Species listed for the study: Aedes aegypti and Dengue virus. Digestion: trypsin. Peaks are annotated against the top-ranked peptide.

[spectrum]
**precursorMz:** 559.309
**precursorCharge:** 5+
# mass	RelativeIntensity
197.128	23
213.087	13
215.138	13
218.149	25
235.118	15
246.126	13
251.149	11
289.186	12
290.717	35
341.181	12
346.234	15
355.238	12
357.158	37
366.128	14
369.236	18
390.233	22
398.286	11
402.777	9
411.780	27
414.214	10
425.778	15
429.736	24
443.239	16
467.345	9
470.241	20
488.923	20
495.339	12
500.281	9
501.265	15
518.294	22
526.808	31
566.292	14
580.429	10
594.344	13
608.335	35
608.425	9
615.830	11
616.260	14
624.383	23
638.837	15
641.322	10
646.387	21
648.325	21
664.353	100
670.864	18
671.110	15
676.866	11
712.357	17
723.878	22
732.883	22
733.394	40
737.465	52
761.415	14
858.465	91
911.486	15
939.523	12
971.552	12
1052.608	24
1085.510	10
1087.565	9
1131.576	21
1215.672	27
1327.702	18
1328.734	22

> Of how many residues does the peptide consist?
Length: 24 residues.

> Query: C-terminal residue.
That is lysine (K).

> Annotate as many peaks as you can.
197.128 = int. PV, 213.087 = int. PD, 218.149 = y2, 235.118 = int. HP, 251.149 = int. IH, 289.186 = y3, 341.181 = int. PDK, 357.158 = int. PVC[Carbamidomethyl], 366.128 = int. SDY, 369.236 = b6++, 390.233 = y4, 398.286 = b3, 414.214 = int. YIH, 425.778 = b7++, 429.736 = y8++, 443.239 = y12+++, 467.345 = a4, 470.241 = int. PVC[Carbamidomethyl]L, 488.923 = y13+++, 495.339 = b4, 500.281 = y5-H2O, 501.265 = y5-NH3, 518.294 = y5, 526.808 = b9++, 566.292 = y10++, 580.429 = a5, 608.335 = b10++, 608.425 = b5, 615.830 = y11++, 641.322 = int. PDKQTA, 646.387 = y6, 648.325 = y17+++, 664.353 = y12++, 723.878 = y13-H2O++, 732.883 = y13++, 737.465 = b6, 761.415 = y7, 858.465 = y8, 911.486 = b15++, 971.552 = y9, 1052.608 = b9, 1131.576 = y10, 1215.672 = b10, 1327.702 = y12

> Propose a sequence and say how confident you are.
LKRPIELSDYIHPVC[Carbamidomethyl]LPDKQTAAK
Reliability: confident

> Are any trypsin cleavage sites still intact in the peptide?
The enzyme failed to cut after K2 and K19, giving a count of 2.